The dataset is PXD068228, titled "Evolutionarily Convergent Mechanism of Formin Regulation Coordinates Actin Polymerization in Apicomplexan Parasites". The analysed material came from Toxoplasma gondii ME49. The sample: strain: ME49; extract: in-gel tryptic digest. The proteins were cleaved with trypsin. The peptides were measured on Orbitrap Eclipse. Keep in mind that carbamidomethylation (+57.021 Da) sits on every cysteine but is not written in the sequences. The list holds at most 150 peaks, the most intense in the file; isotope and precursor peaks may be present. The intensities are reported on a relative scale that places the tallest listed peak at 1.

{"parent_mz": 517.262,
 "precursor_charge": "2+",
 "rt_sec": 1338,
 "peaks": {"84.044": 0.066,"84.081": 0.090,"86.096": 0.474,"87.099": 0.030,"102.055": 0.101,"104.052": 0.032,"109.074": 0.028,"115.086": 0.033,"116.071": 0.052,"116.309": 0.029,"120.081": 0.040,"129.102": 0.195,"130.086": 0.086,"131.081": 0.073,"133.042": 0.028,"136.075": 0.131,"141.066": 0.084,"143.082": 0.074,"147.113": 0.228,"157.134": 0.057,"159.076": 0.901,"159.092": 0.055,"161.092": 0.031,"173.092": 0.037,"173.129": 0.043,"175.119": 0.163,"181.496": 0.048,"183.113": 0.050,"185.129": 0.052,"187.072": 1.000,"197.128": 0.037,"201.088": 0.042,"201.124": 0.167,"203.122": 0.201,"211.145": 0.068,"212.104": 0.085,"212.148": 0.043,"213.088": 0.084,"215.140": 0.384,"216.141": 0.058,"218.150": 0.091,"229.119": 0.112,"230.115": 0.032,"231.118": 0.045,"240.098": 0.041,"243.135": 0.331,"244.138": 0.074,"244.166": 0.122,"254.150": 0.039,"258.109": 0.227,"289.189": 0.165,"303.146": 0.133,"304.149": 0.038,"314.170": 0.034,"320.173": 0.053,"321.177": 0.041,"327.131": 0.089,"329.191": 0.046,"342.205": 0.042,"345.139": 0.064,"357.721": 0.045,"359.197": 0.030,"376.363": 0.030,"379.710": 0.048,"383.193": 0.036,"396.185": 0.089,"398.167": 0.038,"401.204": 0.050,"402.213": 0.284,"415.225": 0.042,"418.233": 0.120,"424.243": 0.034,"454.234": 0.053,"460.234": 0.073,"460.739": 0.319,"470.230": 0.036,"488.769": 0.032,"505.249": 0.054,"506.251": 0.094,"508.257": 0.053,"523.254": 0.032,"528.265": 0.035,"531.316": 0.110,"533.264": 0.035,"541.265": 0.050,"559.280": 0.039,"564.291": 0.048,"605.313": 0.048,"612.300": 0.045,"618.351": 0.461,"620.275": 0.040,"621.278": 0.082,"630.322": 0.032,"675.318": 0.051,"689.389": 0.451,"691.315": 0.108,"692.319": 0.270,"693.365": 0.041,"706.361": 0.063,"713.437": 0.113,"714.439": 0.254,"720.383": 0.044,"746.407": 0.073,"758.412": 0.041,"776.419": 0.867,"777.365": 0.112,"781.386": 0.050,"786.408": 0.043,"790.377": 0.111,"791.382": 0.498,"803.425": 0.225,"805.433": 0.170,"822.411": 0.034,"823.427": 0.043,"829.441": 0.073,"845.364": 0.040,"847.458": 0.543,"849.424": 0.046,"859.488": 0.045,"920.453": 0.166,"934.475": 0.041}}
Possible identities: {"DAASASLEAAK": "secure, 99%"}
Molecular formula: C42H72N12O18
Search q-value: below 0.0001
Organism: Toxoplasma gondii
Precursor neutral mass: 1032.509 Da
Peak assignments: 187.072 (b(2)+); 159.076 (a(2)+); 776.419 (y(8)+); 847.458 (y(9)+); 86.096 (Imm-L/I); 618.351 (y(6)+); 689.389 (y(7)+); 215.140 (internal-LE-CO); 243.135 (internal-LE); 147.113 (y(1)+); 258.109 (b(3)+); 129.102 (y(1)-H2O+); 201.124 (y(2)-NH3+); 289.189 (y(3)+); 418.233 (y(4)+); 531.316 (y(5)+); 102.055 (Imm-E); 218.150 (y(2)+); 84.081 (Imm-K-NH3); 327.131 (b(4)-H2O+); 130.086 (y(1)-NH3+); 143.082 (internal-AA); 244.138 (internal-LE isotope); 829.441 (y(9)-H2O+); 84.044 (Imm-E-H2O); 345.139 (b(4)+); 216.141 (internal-LE-CO isotope); 508.257 (parent-H2O++); 401.204 (y(4)-NH3+); 379.710 (y(8)-H2O++); 415.225 (y(9)-H2O++); 201.088 (internal-EA); 758.412 (y(8)-H2O+); 240.098 (b(3)-H2O+); 398.167 (b(5)-H2O+); 173.092 (internal-EA-CO); 314.170 (internal-LEA); 115.086 (internal-AA-CO); 230.115 (a(3)+); 359.197 (internal-SASL); 87.099 (Imm-L/I isotope)